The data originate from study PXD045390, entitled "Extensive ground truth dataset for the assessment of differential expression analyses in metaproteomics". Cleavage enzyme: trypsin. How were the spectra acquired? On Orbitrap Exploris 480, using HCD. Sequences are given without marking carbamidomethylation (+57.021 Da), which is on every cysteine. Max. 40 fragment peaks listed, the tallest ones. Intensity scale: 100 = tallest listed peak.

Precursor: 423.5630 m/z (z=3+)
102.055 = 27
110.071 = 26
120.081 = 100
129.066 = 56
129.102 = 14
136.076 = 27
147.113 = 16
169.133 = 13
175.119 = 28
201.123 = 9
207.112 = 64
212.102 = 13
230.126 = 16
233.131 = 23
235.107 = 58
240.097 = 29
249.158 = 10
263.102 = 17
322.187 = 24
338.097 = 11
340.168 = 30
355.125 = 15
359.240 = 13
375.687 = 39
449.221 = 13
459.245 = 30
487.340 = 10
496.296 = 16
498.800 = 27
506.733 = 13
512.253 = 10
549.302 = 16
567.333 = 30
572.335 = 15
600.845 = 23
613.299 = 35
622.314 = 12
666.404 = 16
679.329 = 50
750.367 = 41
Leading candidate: M(ox)IENVVAHLAR 0.90
PTMs: oxidation on M1
Theoretical neutral mass: 1267.6707 Da
Precursor error: -2.8 ppm
Matched intensity: 17%
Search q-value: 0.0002
Stretches of unproven order: M1-V5, L9-A10
Assigned peaks: 175.119 y1; 359.240 y3; 496.296 y4; 567.333 y5; 666.404 y6; 233.131 a2; 102.055 immonium E; 110.071 immonium H